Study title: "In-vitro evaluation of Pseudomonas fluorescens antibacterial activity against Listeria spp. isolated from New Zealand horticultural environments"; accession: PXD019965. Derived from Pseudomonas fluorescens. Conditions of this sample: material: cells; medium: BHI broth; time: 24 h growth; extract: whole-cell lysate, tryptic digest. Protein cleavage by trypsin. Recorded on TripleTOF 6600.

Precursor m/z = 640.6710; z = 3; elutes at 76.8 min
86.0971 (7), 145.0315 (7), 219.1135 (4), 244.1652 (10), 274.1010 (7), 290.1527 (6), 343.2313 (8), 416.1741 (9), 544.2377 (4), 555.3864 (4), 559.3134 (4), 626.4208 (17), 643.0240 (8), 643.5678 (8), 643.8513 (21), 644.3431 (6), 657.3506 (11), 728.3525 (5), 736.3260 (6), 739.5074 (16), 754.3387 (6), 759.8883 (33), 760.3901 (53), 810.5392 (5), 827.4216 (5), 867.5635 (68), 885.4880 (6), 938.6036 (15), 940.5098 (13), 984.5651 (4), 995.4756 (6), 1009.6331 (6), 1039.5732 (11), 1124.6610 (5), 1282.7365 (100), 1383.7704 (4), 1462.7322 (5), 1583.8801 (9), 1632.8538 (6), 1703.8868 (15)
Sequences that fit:
#1 FAALPGEGGHVDLPLSSPR: 0.60
Neutral mass: 1918.991 Da
Peak annotations: 86.10 Imm-L/I, 290.15 b3, 219.11 b2, 559.31 y5